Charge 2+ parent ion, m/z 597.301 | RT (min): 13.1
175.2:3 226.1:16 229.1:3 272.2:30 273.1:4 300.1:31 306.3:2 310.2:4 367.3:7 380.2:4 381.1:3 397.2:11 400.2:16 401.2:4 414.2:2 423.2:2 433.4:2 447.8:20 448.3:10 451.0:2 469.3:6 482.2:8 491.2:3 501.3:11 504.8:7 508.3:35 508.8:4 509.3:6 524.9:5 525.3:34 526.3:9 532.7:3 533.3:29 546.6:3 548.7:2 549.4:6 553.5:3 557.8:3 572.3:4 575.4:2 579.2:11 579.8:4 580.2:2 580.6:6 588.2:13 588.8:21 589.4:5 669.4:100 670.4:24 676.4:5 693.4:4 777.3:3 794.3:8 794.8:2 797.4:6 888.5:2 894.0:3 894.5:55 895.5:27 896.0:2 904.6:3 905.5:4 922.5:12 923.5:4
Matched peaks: 175.2 [y1], 272.2 [y2], 400.2 [y3], 501.3 [y4], 572.3 [y5], 669.4 [y6], 797.4 [y7], 894.5 [y8], 447.8 [y8²⁺], 504.8 [y9²⁺], 533.3 [y10²⁺], 300.1 [b4], 397.2 [b5], 525.3 [b6], 693.4 [b8], 794.3 [b9], 922.5 [b10], 380.2 [b5-NH3], 508.3 [b6-NH3], 676.4 [b8-NH3], 905.5 [b10-NH3], 588.2 [precursor-H2O²⁺], 401.2 [y3+i], 526.3 [b6+i], 670.4 [y6+i], 895.5 [y8+i], 923.5 [b10+i]
Ranking:
  AGGNPQPATQPR, secure
Molecular formula: C49H80N18O17
Calculated monoisotopic mass: 1192.5949 Da
Explained intensity: 74%
Bonds covered: 10 of 11
Organism: Prymnesium parvum
Neutral mass: 1192.587 Da
Stretches of unproven order: A1-G2

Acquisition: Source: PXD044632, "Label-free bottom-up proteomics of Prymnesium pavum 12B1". The sample was sourced from Prymnesium parvum. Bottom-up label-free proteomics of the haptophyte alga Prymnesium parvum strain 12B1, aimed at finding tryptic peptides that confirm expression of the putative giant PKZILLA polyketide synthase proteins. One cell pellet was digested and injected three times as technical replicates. Digestion enzyme: trypsin. Setup: Orbitrap Fusion, CID. Fragment tolerance: 0.5 m/z.